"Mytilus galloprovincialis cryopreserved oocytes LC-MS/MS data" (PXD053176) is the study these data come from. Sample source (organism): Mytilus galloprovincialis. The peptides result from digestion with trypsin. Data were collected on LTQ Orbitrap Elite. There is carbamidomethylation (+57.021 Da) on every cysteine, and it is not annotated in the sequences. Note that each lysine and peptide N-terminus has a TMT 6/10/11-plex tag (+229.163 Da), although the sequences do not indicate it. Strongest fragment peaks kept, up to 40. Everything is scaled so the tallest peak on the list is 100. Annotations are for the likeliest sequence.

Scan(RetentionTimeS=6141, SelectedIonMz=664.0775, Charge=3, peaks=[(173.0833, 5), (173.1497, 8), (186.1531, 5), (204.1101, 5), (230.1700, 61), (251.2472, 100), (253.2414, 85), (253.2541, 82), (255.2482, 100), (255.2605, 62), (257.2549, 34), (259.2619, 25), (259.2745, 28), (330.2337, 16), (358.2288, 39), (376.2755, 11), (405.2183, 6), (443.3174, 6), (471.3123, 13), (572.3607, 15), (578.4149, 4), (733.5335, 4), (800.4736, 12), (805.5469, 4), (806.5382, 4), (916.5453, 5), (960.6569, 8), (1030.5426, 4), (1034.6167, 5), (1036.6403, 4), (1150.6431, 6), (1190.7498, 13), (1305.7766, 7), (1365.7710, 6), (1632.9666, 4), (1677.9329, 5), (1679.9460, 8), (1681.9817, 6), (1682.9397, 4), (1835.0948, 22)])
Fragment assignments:
376.2755 y1 +K
733.5335 y2 +K
960.6569 y5 +GGL
1190.7498 y7 +TE
1305.7766 y8 +D
358.2288 b1 +Q
471.3123 b2 +I
572.3607 b3 +T
800.4736 b5 +ID
330.2337 a1
443.3174 a2
230.1700 intact tag
Putative peptide: QITIDTEGGLKK - very high, 99%
Modified residues: only the fixed ones
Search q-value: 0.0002
Source protein: Vitellogenin domain-containing protein (MGAL_10B068583, A0A8B6DJL7)
Taxon: Mytilus galloprovincialis
Neutral mass: 1989.211 Da
Residues the ladder does not order: T6-E7, G8-L10